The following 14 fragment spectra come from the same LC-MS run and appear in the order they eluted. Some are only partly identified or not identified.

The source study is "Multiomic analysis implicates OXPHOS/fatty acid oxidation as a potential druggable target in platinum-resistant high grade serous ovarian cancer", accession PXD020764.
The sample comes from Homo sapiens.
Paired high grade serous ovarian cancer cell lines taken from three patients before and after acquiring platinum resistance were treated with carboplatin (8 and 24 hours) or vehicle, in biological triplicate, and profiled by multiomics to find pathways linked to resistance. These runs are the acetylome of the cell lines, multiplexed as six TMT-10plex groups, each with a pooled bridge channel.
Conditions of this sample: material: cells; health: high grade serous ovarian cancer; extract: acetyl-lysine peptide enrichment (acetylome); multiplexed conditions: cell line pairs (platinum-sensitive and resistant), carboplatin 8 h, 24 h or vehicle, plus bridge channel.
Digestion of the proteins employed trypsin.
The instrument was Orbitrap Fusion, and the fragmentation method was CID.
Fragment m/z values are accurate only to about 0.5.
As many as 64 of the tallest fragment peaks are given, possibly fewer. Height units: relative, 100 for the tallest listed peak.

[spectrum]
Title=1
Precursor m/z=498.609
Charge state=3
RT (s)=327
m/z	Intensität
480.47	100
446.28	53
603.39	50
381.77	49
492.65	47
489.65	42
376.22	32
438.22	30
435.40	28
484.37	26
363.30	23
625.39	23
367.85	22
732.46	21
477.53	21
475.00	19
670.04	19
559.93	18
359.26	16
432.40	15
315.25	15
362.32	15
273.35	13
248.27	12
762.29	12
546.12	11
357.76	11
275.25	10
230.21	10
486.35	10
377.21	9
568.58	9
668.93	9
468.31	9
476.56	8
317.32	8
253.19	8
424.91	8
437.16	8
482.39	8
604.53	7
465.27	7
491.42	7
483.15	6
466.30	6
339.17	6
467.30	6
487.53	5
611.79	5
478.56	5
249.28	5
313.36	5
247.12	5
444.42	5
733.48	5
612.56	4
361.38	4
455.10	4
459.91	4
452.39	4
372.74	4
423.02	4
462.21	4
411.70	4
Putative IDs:
1) [+229.1629]-EHEHEGK[+42.0106]K[+229.1629], 99%
Interpreted peaks:
- b5^2, 446.28
- y3, 603.39
- b4^2, 381.77
- prec-H2O^3, 492.65
- y1, 376.22
- y5^2, 435.40
- b3, 625.39
- y4, 732.46
- b6^2, 475.00
- b7^2, 559.93
- b1, 359.26
- b4, 762.29
- y1 iso1, 377.21
- y7^2, 568.58
- a2, 468.31
- y3 iso1, 604.53
- y4 iso1, 733.48

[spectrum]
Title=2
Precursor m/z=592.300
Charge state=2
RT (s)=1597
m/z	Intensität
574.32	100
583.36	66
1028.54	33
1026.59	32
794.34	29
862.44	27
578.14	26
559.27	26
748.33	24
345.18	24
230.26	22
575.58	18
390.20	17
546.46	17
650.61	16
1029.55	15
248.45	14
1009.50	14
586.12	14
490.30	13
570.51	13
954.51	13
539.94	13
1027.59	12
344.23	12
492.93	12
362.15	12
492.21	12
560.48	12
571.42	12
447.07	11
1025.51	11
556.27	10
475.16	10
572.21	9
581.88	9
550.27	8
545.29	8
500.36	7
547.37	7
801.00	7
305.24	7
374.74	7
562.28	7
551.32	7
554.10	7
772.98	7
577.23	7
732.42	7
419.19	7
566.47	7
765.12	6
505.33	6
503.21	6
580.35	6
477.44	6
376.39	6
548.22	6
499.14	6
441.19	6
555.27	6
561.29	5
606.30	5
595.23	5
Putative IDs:
1) [+229.1629]-C[+57.0215]GMK[+42.0106]NFR, 99%
Interpreted peaks:
- prec-H2O^2, 583.36
- y6, 794.34
- b5, 862.44
- b3, 578.14
- b4, 748.33
- b1, 390.20
- b6, 1009.50
- a1, 362.15
- b2, 447.07
- a3, 550.27
- y2-NH3, 305.24
- y4, 606.30

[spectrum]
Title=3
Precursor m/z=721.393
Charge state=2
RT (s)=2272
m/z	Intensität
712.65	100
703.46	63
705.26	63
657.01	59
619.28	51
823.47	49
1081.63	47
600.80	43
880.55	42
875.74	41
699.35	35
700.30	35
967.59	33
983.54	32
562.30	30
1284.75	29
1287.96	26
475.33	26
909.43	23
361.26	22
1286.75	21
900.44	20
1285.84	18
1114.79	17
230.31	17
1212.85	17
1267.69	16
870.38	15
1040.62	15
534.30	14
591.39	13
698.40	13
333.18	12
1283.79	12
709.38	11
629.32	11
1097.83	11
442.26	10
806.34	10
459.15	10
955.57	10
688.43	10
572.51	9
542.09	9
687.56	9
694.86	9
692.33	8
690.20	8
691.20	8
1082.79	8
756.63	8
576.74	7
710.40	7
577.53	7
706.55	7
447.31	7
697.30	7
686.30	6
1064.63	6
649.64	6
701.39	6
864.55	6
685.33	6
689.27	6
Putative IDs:
1) [+229.1629]-MNSGPPGLGGK[+42.0106]R, 99%
Interpreted peaks:
- prec-H2O^2, 712.65
- b4, 619.28
- y8, 823.47
- y11, 1081.63
- y9, 880.55
- b5-NH3, 699.35
- y10, 967.59
- b8, 983.54
- b3, 562.30
- b2, 475.33
- b1, 361.26
- b11, 1267.69
- b7, 870.38
- b9, 1040.62
- a3, 534.30
- a4, 591.39
- b5-H2O, 698.40
- a1, 333.18
- y6, 629.32
- y4-NH3, 442.26
- a8, 955.57
- a5, 688.43
- y5, 572.51
- y11 iso1, 1082.79
- a2, 447.31
- y11-NH3, 1064.63

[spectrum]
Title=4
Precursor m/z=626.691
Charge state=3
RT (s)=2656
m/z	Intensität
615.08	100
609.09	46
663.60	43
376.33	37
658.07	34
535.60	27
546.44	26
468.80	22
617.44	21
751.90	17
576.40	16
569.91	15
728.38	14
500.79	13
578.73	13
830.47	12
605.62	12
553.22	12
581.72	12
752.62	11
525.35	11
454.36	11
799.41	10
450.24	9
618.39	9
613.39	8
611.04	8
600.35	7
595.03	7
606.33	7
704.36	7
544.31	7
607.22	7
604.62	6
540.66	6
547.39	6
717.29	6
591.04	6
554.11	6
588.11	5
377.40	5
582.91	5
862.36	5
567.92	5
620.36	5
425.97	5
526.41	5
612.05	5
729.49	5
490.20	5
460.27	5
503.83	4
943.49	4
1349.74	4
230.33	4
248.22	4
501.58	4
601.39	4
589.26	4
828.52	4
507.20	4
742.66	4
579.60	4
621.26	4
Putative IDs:
1) [+229.1629]-VVGEDVATSSSAK[+42.0106]K[+229.1629], 99%
Interpreted peaks:
- y1, 376.33
- b12-H2O^2, 658.07
- b9-H2O^2, 535.60
- y2, 546.44
- y3, 617.44
- b13^2, 751.90
- b8^2, 500.79
- b10-H2O^2, 578.73
- b7^2, 450.24
- y3 iso1, 618.39
- y3-NH3, 600.35
- y4, 704.36
- b9^2, 544.31
- y2 iso1, 547.39
- b10^2, 588.11
- y1 iso1, 377.40
- b6, 828.52

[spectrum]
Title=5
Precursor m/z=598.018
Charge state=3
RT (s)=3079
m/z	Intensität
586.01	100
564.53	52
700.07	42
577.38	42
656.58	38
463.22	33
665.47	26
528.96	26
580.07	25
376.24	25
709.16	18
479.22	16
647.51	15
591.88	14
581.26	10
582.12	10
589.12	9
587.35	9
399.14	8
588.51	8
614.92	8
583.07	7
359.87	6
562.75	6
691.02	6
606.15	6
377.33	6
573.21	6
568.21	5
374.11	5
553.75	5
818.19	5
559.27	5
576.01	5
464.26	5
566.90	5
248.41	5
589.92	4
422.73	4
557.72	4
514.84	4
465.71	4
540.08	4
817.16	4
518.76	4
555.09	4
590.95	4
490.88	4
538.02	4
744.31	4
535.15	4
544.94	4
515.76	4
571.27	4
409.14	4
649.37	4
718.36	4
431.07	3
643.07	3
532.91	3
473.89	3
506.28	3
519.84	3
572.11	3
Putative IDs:
1) [+229.1629]-HSNLYLVATTSK[+229.1629], 99%
Interpreted peaks:
- b8^2 or y3, 564.53
- b11-H2O^2, 700.07
- b10-H2O^2, 656.58
- y2, 463.22
- y4 or b10^2, 665.47
- b7^2, 528.96
- y1, 376.24
- b11^2, 709.16
- b6^2, 479.22
- y4-H2O, 647.51
- y1 iso1, 377.33
- b3, 568.21
- y2 iso1, 464.26

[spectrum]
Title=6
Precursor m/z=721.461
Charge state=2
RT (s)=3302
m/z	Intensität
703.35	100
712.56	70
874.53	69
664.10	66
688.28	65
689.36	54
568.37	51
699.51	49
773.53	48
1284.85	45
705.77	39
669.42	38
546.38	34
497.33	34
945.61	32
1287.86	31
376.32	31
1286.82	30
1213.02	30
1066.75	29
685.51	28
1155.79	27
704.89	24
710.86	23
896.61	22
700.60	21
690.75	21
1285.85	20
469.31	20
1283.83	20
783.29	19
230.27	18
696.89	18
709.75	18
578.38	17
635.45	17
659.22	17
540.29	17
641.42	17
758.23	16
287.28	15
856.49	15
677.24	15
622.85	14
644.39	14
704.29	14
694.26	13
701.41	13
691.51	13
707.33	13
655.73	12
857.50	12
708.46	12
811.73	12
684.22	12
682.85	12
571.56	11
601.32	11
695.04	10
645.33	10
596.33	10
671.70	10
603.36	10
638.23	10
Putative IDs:
1) [+229.1629]-GPLATGGIK[+42.0106]K[+229.1629], 99%
Interpreted peaks:
- prec-H2O^2, 712.56
- y6, 874.53
- b4, 568.37
- y4-NH3, 699.51
- y5, 773.53
- b5, 669.42
- y2, 546.38
- b3, 497.33
- y7, 945.61
- y1, 376.32
- b9, 1066.75
- y9, 1155.79
- b8, 896.61
- y4-NH3 iso1, 700.60
- a3, 469.31
- y9^2, 578.38
- a4, 540.29
- y3-H2O or a5, 641.42
- b1, 287.28

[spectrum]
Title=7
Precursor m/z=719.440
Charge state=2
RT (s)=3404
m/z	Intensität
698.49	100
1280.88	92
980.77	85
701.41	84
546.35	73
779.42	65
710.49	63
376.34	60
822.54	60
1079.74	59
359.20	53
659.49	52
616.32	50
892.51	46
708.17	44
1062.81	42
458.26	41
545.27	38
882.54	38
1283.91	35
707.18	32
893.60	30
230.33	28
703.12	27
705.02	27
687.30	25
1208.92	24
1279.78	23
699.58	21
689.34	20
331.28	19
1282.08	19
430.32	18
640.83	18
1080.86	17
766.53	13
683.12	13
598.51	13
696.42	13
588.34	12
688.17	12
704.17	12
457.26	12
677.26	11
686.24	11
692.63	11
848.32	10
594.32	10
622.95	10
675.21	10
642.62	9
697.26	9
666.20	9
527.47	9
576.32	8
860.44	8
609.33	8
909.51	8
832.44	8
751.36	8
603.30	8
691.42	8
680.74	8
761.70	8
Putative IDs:
1) [+229.1629]-EVSAYIK[+42.0106]K[+229.1629], 99%
Interpreted peaks:
- y6, 980.77
- y2, 546.35
- b5, 779.42
- prec-H2O^2, 710.49
- y1, 376.34
- y4, 822.54
- y7, 1079.74
- b1, 359.20
- y3, 659.49
- b4, 616.32
- b6, 892.51
- b2, 458.26
- b3, 545.27
- y5, 893.60
- a1, 331.28
- a2, 430.32
- y7 iso1, 1080.86
- a4, 588.34

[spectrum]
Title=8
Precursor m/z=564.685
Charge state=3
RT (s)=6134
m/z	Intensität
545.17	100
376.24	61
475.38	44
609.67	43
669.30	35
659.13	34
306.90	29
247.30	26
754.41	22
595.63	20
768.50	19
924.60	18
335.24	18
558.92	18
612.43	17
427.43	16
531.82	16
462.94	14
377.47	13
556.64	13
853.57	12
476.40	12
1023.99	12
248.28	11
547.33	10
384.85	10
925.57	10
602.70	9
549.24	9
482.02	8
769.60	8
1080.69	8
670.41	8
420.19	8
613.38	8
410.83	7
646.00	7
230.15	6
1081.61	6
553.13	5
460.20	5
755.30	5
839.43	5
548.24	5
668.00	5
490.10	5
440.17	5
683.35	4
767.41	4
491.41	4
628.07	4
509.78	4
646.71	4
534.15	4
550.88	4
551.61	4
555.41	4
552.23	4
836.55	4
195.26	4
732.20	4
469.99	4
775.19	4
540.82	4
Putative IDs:
1) [+229.1629]-WPRPASPPVVK[+229.1629], 55%
2) [+229.1629]-WPRPSAPPVVK[+229.1629], 10%
Two adjacent residues could be the other way round.
Interpreted peaks (first sequence):
- y1, 376.24
- y2, 475.38
- b9^2, 609.67
- b3, 669.30
- b10^2, 659.13
- y5, 768.50
- b6, 924.60
- b3^2, 335.24
- prec-H2O^3, 558.92
- b6^2, 462.94
- y2 iso1, 476.40
- y5^2, 384.85
- b6 iso1, 925.57
- y5 iso1, 769.60
- b3 iso1, 670.41

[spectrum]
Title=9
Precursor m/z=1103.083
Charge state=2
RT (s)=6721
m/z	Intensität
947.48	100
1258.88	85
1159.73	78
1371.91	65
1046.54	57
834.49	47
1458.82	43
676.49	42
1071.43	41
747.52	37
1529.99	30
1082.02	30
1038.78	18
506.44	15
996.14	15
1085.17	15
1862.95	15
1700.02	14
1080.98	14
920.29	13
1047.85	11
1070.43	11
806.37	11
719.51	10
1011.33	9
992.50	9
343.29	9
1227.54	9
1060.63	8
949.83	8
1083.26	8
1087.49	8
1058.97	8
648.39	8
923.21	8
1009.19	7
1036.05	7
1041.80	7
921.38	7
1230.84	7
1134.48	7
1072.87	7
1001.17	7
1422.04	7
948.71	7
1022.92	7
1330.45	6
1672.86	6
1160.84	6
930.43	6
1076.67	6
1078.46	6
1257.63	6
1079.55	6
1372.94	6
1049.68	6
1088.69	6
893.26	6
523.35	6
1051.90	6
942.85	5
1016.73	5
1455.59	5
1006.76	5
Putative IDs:
1) [+229.1629]-LYK[+42.0106]ASPDLVPMGEWTAR, 99%
Interpreted peaks:
- y8, 947.48
- b9, 1258.88
- y10, 1159.73
- y12, 1371.91
- y9, 1046.54
- b5, 834.49
- y13, 1458.82
- b3, 676.49
- b4, 747.52
- y14, 1529.99
- b2, 506.44
- y16, 1862.95
- y15, 1700.02
- y6 or a4, 719.51
- b1, 343.29
- a3, 648.39
- y16-H2O^2, 923.21
- a9, 1230.84
- b13, 1672.86
- y10 iso1, 1160.84
- y8-NH3, 930.43
- y11-NH3, 1257.63
- y12 iso1, 1372.94

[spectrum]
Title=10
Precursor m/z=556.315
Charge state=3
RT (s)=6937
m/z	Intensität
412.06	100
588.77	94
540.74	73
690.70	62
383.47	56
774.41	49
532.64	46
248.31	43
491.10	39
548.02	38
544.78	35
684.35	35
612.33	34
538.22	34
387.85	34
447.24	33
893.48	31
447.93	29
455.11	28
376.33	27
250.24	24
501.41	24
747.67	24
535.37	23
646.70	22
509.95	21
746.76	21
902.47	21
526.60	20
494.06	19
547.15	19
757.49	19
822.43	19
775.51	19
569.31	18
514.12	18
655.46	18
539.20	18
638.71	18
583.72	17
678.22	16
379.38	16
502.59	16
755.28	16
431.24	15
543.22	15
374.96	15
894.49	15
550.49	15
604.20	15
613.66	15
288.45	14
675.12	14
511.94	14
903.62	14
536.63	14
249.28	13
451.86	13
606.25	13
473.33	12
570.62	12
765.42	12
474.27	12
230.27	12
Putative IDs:
1) [+229.1629]-AFFK[+42.0106]GAWSNVLR, 99%
Interpreted peaks:
- b5^2, 412.06
- b7^2, 540.74
- b10^2, 690.70
- b4^2, 383.47
- y6, 774.41
- y11^2, 684.35
- y6^2, 387.85
- b6^2, 447.24
- b6, 893.48
- y4, 501.41
- y8, 902.47
- b5, 822.43
- y6 iso1, 775.51
- b8^2, 583.72
- b6 iso1, 894.49
- prec-H2O^3, 550.49
- y8 iso1, 903.62
- y8^2, 451.86
- b4, 765.42

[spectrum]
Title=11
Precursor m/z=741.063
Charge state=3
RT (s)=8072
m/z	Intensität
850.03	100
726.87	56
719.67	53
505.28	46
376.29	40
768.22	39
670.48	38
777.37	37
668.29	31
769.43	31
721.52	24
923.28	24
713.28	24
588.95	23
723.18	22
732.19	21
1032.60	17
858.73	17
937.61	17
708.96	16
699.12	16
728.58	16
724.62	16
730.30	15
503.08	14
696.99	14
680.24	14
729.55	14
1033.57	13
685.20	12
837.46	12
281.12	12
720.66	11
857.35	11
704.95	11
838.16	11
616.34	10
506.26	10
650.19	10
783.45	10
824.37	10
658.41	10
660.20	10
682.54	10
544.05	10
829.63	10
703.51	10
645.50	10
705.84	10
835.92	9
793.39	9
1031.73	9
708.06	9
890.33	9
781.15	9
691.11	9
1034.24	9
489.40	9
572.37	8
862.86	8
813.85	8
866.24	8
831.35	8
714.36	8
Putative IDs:
1) [+229.1629]-APVMNTWFYITYEK[+229.1629], 90%
Interpreted peaks:
- b12-H2O^2, 850.03
- b10^2, 726.87
- y2, 505.28
- y1, 376.29
- b9^2, 670.48
- b11^2, 777.37
- y3, 668.29
- b8^2, 588.95
- y2 iso1, 506.26
- y11^2, 862.86

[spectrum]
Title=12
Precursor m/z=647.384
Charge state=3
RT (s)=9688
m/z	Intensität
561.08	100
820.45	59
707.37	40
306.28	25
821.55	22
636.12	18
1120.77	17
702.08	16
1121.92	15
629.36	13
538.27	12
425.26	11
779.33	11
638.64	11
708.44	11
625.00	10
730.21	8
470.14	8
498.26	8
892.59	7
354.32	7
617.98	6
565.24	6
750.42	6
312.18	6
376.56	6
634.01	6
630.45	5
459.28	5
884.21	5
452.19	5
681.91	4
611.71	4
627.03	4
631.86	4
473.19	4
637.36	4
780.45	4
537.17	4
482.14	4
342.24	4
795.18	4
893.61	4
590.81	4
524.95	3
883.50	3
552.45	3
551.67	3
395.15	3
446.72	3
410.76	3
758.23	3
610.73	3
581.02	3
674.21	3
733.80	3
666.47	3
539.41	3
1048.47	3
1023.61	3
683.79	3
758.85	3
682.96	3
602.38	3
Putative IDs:
1) [+229.1629]-TAAYAIPMLQLLLHR, 99%
Interpreted peaks:
- y9^2, 561.08
- b6, 820.45
- b5, 707.37
- b6 iso1, 821.55
- y9, 1120.77
- b11^2, 702.08
- y9 iso1, 1121.92
- y4, 538.27
- y3, 425.26
- y6, 779.33
- b5 iso1, 708.44
- y7, 892.59
- y2, 312.18
- b7^2, 459.28
- b3, 473.19
- y6 iso1, 780.45
- y7 iso1, 893.61
- b14^2, 883.50
- y7^2, 446.72
- y4 iso1, 539.41
- b8, 1048.47
- y8, 1023.61

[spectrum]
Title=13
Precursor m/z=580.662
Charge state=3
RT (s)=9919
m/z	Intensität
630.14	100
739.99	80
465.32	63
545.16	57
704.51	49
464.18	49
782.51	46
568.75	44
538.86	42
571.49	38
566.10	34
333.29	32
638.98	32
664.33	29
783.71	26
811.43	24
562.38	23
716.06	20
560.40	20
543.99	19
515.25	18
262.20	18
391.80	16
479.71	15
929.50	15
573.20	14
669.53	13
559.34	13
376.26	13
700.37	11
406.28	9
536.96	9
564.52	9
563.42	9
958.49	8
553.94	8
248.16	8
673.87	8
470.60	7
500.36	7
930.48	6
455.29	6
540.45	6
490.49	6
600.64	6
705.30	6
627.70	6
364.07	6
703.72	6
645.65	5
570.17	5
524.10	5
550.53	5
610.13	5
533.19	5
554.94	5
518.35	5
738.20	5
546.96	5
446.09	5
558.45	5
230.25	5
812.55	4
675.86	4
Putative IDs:
1) [+229.1629]-TLAPGLFFSLMASR, 99%
Interpreted peaks:
- b10-H2O^2, 630.14
- b12^2, 739.99
- b7^2, 465.32
- b11^2, 704.51
- y4, 464.18
- b6, 782.51
- b8^2, 538.86
- y3, 333.29
- b10^2, 638.98
- y6, 664.33
- y7, 811.43
- b3, 515.25
- y2, 262.20
- b6^2, 391.80
- y8^2, 479.71
- b7, 929.50
- b5, 669.53
- y5-H2O, 559.34
- y7^2, 406.28
- y8, 958.49
- b7 iso1, 930.48
- y7 iso1, 812.55

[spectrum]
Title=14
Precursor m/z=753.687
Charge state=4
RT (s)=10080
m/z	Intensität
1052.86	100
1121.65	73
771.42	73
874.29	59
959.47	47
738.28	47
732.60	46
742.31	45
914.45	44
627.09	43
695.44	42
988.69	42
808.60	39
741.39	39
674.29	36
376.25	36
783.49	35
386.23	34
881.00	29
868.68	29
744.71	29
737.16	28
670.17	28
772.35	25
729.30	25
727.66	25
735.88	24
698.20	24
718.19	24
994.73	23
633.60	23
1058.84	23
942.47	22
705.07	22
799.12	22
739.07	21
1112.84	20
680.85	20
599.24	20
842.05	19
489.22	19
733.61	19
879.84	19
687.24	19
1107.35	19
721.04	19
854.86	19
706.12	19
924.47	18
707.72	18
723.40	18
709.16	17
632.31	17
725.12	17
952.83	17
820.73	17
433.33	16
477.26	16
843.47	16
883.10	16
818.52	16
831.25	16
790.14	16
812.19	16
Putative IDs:
1) [+229.1629]-LGAQALLGAAK[+42.0106]MLLHSEQHPGQLK[+229.1629], 99%
Interpreted peaks:
- b18^2, 1052.86
- y5, 771.42
- y13^2, 874.29
- y14^2, 959.47
- y10^2, 695.44
- b17^2, 988.69
- y12^2, 808.60
- y4, 674.29
- y1, 376.25
- b6, 783.49
- y5^2, 386.23
- b5, 670.17
- y5 iso1, 772.35
- y15^2, 994.73
- y17^2, 1058.84
- b4, 599.24
- y2, 489.22
- y16^3, 687.24
- b14^2, 812.19